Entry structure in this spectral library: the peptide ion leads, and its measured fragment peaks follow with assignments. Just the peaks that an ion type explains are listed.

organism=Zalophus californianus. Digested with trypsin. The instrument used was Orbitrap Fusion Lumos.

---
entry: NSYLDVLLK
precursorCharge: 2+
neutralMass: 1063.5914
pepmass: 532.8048
mz_values: [129.103, 130.087, 136.076, 147.113, 174.088, 184.072, 187.108, 199.181, 201.124, 202.083, 213.161, 215.104, 223.109, 227.176, 229.120, 233.093, 242.188, 249.161, 251.104, 260.198, 277.157, 328.188, 347.137, 348.122, 365.148, 373.283, 392.183, 441.273, 461.201, 472.352, 479.218, 491.253, 587.379, 700.464, 863.527, 950.559]
intensity_values: [24, 13, 58, 35, 55, 7, 5, 6, 4, 33, 5, 6, 25, 3, 5, 4, 5, 8, 7, 32, 6, 40, 12, 9, 17, 27, 13, 22, 5, 29, 3, 11, 57, 100, 53, 16]
ion: ["y1-H2O", "y1-NH3", "imm. Y", "y1", "a2", "b2-H2O", "int(DV-CO)", "int(LL-CO)", "int(LD-CO)", "b2", "int(VL)", "int(DV)", "int(SY-CO)", "int(LL)", "int(LD)", "int(SY-H2O)", "y2-H2O", "int(YL-CO)", "int(SY)", "y2", "int(YL)", "int(LDV)", "b3-H2O", "b3-NH3", "b3", "y3", "int(YLD)", "int(LDVL)", "b4-NH3", "y4", "int(SYLD)", "int(YLDV)", "y5", "y6", "y7", "y8"]
Probability correct: 99%

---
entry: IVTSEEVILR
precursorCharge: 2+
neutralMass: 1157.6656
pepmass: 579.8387
mz_values: [158.093, 161.093, 171.077, 173.129, 175.120, 183.113, 185.166, 189.088, 201.124, 213.161, 217.083, 229.120, 271.179, 288.205, 296.198, 314.209, 346.126, 401.290, 447.176, 500.358, 514.297, 570.837, 629.402, 659.329, 740.429, 758.444, 827.461, 845.477, 928.514, 946.524, 1045.586]
intensity_values: [1, 2, 2, 9, 11, 1, 49, 3, 22, 19, 1, 3, 1, 4, 1, 2, 1, 5, 2, 8, 3, 1, 13, 2, 1, 12, 1, 24, 4, 100, 16]
ion: ["y1-NH3", "int(TS-CO)", "int(TS-H2O)", "int(VT-CO)", "y1", "int(VT-H2O)", "a2", "int(TS)", "int(VT)", "b2", "int(SE)", "int(EV)", "y2-NH3", "y2", "b3-H2O", "b3", "int(SEE)", "y3", "int(TSEE)", "y4", "y9-H2O 2+", "prec-H2O 2+", "y5", "b6", "y6-H2O", "y6", "y7-H2O", "y7", "y8-H2O", "y8", "y9"]
Probability correct: 90%

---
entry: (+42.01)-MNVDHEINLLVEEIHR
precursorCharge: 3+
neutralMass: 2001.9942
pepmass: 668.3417
mz_values: [158.093, 174.058, 175.119, 185.165, 200.139, 201.123, 213.160, 228.135, 229.118, 267.109, 288.102, 295.152, 312.178, 333.173, 357.177, 359.175, 382.137, 391.713, 425.263, 441.194, 498.221, 536.293, 554.306, 554.762, 639.258, 665.337, 666.330, 683.350, 765.389, 768.301, 782.419, 881.388, 895.502, 967.440, 978.412, 995.430, 1008.580, 1080.512, 1108.514, 1122.632, 1204.578, 1221.601, 1222.606]
intensity_values: [3, 8, 21, 7, 5, 10, 4, 4, 7, 4, 8, 5, 9, 6, 3, 3, 4, 4, 17, 4, 4, 3, 26, 5, 7, 8, 6, 72, 5, 30, 100, 28, 30, 5, 5, 90, 5, 5, 53, 6, 4, 7, 9]
ion: ["y1-NH3", "b1", "y1", "int(LV-CO)", "int(IN-CO)", "int(VE-CO)", "int(LV)", "int(IN)", "int(VE)", "int(HE)", "b2", "y2-NH3", "y2", "y5-H2O 2+", "int(EIN)", "a3", "int(DHE)", "y6 2+", "y3", "b7 2+", "b8 2+", "y4-H2O", "y4", "b9 2+", "b5", "y5-H2O", "y5-NH3", "y5", "y6-NH3", "b6", "y6", "b7", "y7", "a8", "b8-NH3", "b8", "y8", "a9", "b9", "y9", "b10-NH3", "b10", "b10 iso1"]
Probability correct: 99%